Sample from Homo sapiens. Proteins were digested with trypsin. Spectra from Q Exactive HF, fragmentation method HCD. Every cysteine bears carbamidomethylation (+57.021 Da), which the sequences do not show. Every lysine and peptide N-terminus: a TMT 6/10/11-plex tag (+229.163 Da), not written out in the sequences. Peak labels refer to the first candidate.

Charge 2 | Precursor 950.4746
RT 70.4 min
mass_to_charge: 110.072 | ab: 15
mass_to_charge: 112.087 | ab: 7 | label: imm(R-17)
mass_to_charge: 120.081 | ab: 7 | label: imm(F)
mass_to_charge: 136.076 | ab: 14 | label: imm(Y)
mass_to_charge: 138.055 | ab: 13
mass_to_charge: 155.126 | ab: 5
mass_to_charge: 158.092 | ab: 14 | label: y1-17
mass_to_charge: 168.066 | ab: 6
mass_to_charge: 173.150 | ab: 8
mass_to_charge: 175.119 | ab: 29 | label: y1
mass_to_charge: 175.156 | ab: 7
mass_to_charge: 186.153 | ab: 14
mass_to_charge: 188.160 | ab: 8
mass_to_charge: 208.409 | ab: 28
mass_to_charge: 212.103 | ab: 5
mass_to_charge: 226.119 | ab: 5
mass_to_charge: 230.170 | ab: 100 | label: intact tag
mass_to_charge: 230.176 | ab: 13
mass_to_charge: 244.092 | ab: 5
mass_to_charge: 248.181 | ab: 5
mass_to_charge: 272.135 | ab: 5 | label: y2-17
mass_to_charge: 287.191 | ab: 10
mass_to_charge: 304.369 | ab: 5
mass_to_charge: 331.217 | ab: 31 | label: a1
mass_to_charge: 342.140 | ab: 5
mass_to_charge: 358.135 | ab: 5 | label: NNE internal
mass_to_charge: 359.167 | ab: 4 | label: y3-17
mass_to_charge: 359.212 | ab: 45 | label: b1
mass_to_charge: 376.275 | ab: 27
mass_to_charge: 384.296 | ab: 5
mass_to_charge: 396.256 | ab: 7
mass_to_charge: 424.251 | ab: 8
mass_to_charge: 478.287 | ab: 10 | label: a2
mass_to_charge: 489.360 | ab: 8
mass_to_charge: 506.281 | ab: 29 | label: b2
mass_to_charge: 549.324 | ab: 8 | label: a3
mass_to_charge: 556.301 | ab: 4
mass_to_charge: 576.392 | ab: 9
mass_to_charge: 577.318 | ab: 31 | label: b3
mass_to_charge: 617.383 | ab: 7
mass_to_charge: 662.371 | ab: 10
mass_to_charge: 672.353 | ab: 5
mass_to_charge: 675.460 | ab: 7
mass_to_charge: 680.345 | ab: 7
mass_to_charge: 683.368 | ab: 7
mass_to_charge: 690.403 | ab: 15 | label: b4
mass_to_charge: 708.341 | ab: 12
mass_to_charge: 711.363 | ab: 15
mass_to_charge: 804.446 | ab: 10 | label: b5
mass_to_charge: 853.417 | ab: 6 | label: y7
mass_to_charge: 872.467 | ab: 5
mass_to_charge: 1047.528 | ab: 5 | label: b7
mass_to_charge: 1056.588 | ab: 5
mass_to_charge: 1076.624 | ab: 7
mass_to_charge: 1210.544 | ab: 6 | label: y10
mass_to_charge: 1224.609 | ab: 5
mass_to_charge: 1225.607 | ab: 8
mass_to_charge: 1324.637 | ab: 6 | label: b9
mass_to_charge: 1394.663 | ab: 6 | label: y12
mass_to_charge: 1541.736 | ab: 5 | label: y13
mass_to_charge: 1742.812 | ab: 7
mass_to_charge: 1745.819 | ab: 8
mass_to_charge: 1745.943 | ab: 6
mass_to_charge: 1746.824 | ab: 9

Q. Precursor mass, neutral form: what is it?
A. Taking the proton mass 1.00728 off the m/z and then multiplying by 2 gives 1898.935 Da.

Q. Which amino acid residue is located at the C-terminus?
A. That is arginine (R).

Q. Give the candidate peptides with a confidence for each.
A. EFALNNENYSLSNR
Certainty: very strong
Alternative assignments: none close

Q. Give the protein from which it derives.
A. Leucine zipper protein 1 (LUZP1, Q86V48), residues 406 to 419.

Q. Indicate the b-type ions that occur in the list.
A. b1, b2, b3, b4, b5, b7 and b9.